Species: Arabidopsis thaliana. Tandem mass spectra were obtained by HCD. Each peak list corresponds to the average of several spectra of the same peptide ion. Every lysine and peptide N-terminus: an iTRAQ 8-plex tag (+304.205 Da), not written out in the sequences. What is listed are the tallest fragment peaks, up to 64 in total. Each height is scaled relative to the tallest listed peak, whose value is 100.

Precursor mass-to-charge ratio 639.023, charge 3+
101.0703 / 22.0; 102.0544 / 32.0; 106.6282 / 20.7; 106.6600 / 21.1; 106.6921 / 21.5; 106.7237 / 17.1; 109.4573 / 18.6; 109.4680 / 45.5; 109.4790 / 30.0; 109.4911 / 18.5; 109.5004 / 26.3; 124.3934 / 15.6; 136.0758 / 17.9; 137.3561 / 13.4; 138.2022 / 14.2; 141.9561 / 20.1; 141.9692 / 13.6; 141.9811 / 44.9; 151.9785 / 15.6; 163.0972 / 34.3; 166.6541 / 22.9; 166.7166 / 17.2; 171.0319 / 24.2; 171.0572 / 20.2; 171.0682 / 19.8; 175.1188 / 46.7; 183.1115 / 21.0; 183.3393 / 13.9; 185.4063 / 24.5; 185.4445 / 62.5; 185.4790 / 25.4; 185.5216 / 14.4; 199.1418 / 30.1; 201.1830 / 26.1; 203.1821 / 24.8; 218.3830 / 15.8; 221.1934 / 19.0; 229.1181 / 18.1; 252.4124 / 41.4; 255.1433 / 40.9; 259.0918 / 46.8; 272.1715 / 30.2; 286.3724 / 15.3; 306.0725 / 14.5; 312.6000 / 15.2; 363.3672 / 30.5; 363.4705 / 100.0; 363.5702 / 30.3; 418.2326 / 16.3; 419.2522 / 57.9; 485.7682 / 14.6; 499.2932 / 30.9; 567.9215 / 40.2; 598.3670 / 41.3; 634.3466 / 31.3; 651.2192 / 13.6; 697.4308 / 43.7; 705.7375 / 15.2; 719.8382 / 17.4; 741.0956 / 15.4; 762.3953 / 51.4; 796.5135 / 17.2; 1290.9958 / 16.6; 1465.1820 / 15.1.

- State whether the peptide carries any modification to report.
  Nope.

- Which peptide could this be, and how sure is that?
  NSQQVEEVVVVQPR (very high)

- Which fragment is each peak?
  175.1188 y1, 272.1715 y2, 499.2932 y4, 598.3670 y5, 697.4308 y6, 796.5135 y7, 419.2522 b1, 634.3466 b3, 762.3953 b4, 255.1433 y2-NH3, 101.0703 imm Q, 102.0544 imm E